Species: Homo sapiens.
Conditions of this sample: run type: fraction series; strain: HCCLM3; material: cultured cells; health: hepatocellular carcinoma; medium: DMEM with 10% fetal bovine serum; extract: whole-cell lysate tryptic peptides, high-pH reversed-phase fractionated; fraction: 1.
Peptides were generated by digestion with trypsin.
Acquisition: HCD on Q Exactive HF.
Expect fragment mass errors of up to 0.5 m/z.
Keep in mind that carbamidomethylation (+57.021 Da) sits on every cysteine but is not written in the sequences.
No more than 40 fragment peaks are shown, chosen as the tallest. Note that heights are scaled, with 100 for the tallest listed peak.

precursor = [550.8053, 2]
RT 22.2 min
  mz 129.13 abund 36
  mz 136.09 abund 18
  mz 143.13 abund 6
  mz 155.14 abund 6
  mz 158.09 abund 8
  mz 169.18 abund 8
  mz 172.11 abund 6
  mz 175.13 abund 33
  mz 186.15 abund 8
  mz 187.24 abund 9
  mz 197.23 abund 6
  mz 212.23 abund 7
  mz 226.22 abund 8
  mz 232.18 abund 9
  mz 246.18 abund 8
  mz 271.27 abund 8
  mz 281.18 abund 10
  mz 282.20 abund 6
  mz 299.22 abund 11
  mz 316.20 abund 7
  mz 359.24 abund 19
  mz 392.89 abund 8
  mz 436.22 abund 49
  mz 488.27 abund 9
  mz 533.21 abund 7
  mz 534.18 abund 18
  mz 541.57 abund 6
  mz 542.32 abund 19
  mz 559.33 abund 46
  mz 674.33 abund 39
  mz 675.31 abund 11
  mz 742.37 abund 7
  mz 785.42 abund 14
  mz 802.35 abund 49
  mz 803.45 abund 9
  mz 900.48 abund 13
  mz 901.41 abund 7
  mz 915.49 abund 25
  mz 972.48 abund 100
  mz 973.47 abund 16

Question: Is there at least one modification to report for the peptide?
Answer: Nope.

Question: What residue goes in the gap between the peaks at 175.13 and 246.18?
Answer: That is a gap of 71.05, so it matches alanine (A) (residue mass 71.04).

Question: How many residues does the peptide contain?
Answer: A total of 10 residues.

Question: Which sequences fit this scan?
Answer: NALQDSILAR [very high, 99%]

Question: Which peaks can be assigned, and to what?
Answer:
ion	m/z
a2+ or y1-NH3+	158.09
b2-NH3+	169.18
y1+	175.13
b2+	186.15
y2+	246.18
a3+ or y5-H2O++	271.27
b3-H2O+	281.18
b3+	299.22
y3+	359.24
y7-H2O++	392.89
y5+	559.33
y6+	674.33
y6+ iso1	675.31
b7+	742.37
y7-NH3+	785.42
y7+	802.35
y7+ iso1	803.45
y8+	915.49

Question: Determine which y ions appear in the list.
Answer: y1, y2, y3, y5, y6, y7 and y8.

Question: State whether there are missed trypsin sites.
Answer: No.

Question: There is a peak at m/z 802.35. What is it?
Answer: The peak at m/z 802.35 comes from y7+, that is, the last 7 residues (QDSILAR), charge 1+.